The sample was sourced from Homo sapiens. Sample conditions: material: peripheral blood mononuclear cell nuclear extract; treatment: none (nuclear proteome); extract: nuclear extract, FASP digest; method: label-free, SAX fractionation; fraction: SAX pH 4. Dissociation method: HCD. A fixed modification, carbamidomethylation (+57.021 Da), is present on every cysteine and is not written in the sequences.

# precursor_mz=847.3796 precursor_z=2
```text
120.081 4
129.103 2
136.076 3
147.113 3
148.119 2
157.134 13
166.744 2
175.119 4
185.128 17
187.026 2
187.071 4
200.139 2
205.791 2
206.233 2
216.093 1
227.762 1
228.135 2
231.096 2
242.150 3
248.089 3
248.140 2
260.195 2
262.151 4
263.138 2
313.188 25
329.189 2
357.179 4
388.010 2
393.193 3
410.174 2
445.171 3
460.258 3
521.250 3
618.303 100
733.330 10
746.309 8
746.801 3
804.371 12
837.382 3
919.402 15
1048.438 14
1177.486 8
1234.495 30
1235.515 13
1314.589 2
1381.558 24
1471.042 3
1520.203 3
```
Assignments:
mz,ion
175.119,y1 +R
262.151,y2 +S
393.193,y3 +M
521.250,y5 +GA
618.303,y6 +P
733.330,y7 +D
804.371,y8 +A
919.402,y9 +D
1048.438,y10 +E
1177.486,y11 +E
1234.495,y12 +G
1381.558,y13 +F
185.128,b2 +AL
313.188,b3 +Q
460.258,b4 +F
746.309,y14-H2O++
746.801,y14-NH3++
157.134,a2
187.071,internal GE
242.150,internal LQ
120.081,imm. F
Candidate sequences:
* ALQFGEEDADPGAMSR (confidence 99%)
Mods: none; Molecular formula: C70H108N20O27S; Monoisotopic mass: 1692.7413 Da; Mass error: +1.9 ppm; Intensity explained: 81%; Protein: Proteasome subunit alpha type-5 (PSMA5, P28066); Protein positions: 120-135; Taxon: Homo sapiens; Order not fixed by the main ion series: A1-L2, G12-A13